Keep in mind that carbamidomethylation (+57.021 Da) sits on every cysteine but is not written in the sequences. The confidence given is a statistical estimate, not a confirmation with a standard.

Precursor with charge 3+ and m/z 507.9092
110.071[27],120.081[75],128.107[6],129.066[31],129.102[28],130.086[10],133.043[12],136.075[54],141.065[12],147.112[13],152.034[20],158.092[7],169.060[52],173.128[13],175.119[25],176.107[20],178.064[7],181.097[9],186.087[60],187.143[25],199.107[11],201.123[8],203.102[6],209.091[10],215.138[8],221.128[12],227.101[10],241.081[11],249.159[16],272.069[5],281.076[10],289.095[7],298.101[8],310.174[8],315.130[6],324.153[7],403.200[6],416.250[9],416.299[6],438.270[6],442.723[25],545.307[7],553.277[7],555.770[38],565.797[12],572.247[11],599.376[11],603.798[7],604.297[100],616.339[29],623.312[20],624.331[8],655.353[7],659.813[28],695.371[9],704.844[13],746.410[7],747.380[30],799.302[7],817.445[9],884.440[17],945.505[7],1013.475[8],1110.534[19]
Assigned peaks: 110.07 = Imm-H, 158.09 = a2, 169.06 = b2-NH3, 175.12 = y1, 186.09 = b2, 199.11 = int(EP-CO), 209.09 = int(EP-H2O), 227.10 = int(EP), 298.10 = b3-NH3, 315.13 = b3, 324.15 = int(EPP), 403.20 = y10 3+, 442.72 = y7 2+, 545.31 = y4, 555.77 = y9 2+, 604.30 = y10 2+, 616.34 = y5, 659.81 = y11-H2O 2+, 747.38 = y6, 884.44 = y7, 1013.48 = y8, 1110.53 = y9
What it could be: {"GQEPPEHMAELQR": "99%"}
Modified residues: none
Formula: C63H100N20O22S
Monoisotopic mass: 1520.7042 Da
Precursor mass error: +1.0 ppm
Explained intensity: 48%
Protein: Sulfhydryl oxidase 1 (QSOX1, O00391)
Position in protein: 618-630
Observed mass: 1520.706 Da
Order not shown by the fragments: G1-Q2, E10-Q12

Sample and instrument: The sample is from Homo sapiens. Sample details: material: urine; clinical group: healthy; extract: protein fraction (ultrafiltration retentate, digested); fraction: fraction 6; method: LC-MS/MS, Q Exactive. MS/MS fragmentation: HCD.